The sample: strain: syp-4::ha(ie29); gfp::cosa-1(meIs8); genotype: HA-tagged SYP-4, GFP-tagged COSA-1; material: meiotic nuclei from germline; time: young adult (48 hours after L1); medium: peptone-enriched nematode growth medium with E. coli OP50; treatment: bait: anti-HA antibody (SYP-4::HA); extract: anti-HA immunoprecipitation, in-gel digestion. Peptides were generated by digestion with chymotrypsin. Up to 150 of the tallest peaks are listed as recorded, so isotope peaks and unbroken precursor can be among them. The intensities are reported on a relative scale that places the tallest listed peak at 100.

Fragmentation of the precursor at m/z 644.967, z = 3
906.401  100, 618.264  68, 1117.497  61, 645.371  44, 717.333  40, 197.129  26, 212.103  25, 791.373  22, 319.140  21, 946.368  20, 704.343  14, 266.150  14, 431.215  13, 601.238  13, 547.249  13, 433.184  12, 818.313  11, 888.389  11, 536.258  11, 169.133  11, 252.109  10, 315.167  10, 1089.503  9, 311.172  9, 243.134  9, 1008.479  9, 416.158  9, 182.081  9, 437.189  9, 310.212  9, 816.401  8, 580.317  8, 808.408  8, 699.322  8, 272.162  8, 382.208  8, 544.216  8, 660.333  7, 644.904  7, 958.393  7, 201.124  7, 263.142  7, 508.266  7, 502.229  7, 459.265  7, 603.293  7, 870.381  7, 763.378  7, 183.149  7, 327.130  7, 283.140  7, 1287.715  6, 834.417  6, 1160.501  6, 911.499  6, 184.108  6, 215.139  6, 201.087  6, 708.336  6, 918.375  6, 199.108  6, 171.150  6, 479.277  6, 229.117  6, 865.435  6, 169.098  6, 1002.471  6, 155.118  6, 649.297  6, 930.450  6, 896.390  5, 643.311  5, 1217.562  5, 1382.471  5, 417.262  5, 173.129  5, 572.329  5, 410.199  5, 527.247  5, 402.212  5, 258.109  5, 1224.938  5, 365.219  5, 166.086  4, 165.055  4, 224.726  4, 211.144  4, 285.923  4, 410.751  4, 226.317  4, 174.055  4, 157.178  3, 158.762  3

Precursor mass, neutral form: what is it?
1931.879 Da, from (m/z − 1.00728) × 3.

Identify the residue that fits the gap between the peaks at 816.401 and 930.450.
The distance between the peaks is 114.049, which fits the residue mass of asparagine (N), 114.043.

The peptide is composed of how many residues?
17 residues long.

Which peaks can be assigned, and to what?
b8 906.401
y5 618.264
b10 1117.497
y6 717.333
int(PN) 212.103
b7 791.373
y2 319.140
y5-NH3 601.238
b5 547.249
y3 433.184
b8-H2O 888.389
int(NH) 252.109
a10 1089.503
int(PNV) 311.172
y3-NH3 416.158
y1 182.081
int(GQNH) 437.189
y7 816.401
y4-NH3 544.216
b6 660.333
b9^2 502.229
a7 763.378
int(DPN) 327.130
int(PN-CO) 184.108
y8 930.450
b6-NH3 643.311

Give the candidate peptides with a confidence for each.
DSTSRIMDPNVVGQNHY (0.99)

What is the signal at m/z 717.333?
m/z 717.333: y6, the last 6 residues (VGQNHY), charge 1+.

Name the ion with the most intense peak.
m/z: 906.401 | Ion: b8 | Description: the first 8 residues (DSTSRIMD), charge 1+

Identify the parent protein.
ATP synthase subunit beta, mitochondrial (atp-2, P46561), residues 411 to 427.

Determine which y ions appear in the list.
y1, y2, y3, y5, y6, y7 and y8.